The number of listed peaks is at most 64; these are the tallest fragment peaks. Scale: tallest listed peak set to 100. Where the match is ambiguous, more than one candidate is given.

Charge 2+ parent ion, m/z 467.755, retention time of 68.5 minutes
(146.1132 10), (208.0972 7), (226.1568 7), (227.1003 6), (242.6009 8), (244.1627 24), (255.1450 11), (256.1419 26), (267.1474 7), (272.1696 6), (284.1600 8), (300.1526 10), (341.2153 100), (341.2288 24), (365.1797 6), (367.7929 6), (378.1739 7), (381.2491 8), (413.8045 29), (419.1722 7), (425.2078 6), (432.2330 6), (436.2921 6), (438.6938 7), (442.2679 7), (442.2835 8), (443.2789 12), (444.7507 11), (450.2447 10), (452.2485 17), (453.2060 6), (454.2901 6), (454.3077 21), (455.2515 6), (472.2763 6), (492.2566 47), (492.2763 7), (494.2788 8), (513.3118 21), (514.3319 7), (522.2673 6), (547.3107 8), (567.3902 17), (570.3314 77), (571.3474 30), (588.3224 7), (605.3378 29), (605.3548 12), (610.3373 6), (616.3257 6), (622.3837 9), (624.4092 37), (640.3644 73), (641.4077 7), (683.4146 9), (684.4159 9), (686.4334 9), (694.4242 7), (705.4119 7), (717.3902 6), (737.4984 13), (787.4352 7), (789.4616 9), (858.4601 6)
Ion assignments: 244.1627 y2; 341.2153 y3; 640.3644 y6; 787.4352 y7; 226.1568 y2-H2O; 452.2485 y4-H2O; 267.1474 a2
Shortlist: {"FFGIEPPK": 0.99}
PTMs: none
Formula: C47H67N9O11
Cleavages seen: 4 of 7
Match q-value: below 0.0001
Protein's organism: Schizosaccharomyces pombe
Stretches of unproven order: G3-E5, P7-K8

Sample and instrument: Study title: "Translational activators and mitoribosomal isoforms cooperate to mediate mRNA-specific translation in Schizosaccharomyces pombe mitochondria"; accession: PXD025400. Sample origin: Schizosaccharomyces pombe 927. The study identifies translational activators (Cbp7, Cbp8) and partners controlling Cytb and Cox1 synthesis in fission yeast mitochondria. cMyc-tagged Cbp7, Mrh5 and Ppr4 were immunoprecipitated from mitochondrial extracts, with an untagged wild type as control, and co-purifying proteins were identified by LC-MS/MS. Experimental condition: material: mitochondria; extract: anti-cMyc immunoprecipitate. The digesting enzyme was trypsin. Run on timsTOF Pro.